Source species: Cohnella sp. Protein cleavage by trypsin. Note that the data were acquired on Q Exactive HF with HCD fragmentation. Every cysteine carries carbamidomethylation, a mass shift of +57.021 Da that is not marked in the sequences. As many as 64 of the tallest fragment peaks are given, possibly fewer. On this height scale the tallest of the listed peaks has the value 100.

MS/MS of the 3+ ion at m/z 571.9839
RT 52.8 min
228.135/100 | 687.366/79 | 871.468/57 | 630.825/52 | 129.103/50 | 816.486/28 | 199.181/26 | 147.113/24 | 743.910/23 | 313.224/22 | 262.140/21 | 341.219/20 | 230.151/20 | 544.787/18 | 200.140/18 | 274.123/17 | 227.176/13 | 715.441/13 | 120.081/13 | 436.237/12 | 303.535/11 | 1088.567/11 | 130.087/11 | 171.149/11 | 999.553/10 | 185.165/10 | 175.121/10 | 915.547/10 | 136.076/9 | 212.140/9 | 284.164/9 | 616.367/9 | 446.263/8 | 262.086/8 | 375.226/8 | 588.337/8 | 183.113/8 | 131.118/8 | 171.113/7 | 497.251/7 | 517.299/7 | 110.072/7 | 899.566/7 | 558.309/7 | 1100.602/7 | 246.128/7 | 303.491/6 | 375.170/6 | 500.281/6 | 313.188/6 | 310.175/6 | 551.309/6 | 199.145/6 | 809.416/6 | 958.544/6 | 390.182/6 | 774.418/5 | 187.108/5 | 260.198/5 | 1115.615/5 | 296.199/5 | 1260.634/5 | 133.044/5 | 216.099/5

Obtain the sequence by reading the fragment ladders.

The neutral mass is 1712.930 Da for the 3+ precursor at m/z 571.9839.

y ions: C-terminus first, starting mass water plus a proton (19.018):
y1 147.113: +128.095 = K
y2 262.140: +115.027 = D
y3 375.226: +113.086 = L/I
y4 446.263: +71.037 = A
y5 517.299: +71.036 = A
y6 588.337: +71.038 = A
y7 774.418: +186.081 = W
y8 871.468: +97.050 = P
y9 999.553: +128.085 = K
y10 1100.602: +101.049 = T
y11 1260.634: +160.032 = C(+57.02)
Last y ion to MH+: 453.30 = a gap, left open

From the N-terminus, the b series, with one proton (1.007) as its origin:
b(n) 228.135: +227.128 = a gap that could be A + R, or L/I + N, or Q + V
b(n) 341.219: +113.084 = L/I

b 341.219 plus y 1260.634 differs from the neutral mass plus two protons by 113.09 = L/I

Together the steps give (227.128 Da)LLCTKPWAAALDK, with each open stretch written as its mass. Leu and Ile weigh the same, so both are written L.

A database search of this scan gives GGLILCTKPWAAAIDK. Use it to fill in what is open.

227.128 Da is GGL, whose residues add up to 227.127.
Peptide mass: 1712.928 Da (calculated).

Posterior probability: 99%
Matched peaks: y1-H2O (129.103), y1-NH3 (130.087), imm. C(cam) (133.044), y1 (147.113), internal-GL (171.113), internal-LI-CO (199.181), a3 (200.140), internal-TK-H2O (212.140), internal-LI (227.176), b3 (228.135), internal-TK (230.151), internal-LC-CO (246.128), internal-CT (262.086), y2 (262.140), internal-LC (274.123), a4 (313.224), b4 (341.219), internal-LCT (375.170), y3 (375.226), internal-CTK (390.182), y8++ (436.237), y4 (446.263), internal-PWAAA (497.251), y9++ (500.281), y5 (517.299), y6 (588.337), y11++ (630.825), y12++ (687.366), y13++ (743.910), y7 (774.418), y8 (871.468), y9 (999.553), y10 (1100.602), y11 (1260.634)